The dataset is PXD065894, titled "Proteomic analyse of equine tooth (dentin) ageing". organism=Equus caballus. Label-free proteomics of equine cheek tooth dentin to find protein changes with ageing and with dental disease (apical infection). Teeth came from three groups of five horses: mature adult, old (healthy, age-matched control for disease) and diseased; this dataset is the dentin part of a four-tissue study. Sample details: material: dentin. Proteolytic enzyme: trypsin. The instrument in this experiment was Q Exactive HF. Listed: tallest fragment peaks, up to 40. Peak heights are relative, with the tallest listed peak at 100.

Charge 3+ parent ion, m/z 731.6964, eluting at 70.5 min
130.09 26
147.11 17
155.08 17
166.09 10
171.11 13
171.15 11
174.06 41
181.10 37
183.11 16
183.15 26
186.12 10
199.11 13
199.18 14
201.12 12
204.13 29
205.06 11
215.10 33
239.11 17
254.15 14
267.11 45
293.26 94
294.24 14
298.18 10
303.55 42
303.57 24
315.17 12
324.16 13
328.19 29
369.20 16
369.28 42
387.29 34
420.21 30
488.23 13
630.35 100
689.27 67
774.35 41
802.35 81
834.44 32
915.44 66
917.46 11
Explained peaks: 147.11 (y1 +K), 204.13 (y2 +G), 420.21 (y4 +SE), 630.35 (y6 +PL), 834.44 (y8 +GF), 267.11 (b2 +HE), 689.27 (b5 +FGW[+31.9898]), 802.35 (b6 +I), 915.44 (b7 +L), 130.09 (y1-NH3), 186.12 (y2-H2O), 315.17 (y3-H2O), 239.11 (a2), 774.35 (a6), 171.11 (int. PT-CO), 181.10 (int. PT-H2O), 183.11 (int. TV-H2O), 199.11 (int. PT), 201.12 (int. TV), 205.06 (int. M[+15.9949]G), 298.18 (int. PTV)
Putative peptide: HEFGW[+31.9898]ILPTVM[+15.9949]GFPLSEGK (75%) or HEFGW[+31.9898]ILP[+15.9949]TVMGFPLSEGK (10%)
These differ only in where the modification sits.
From protein: Carboxylic ester hydrolase (LOC100050685, A0A9L0SFT5)
Position in protein: 340-358
Neutral mass: 2192.067 Da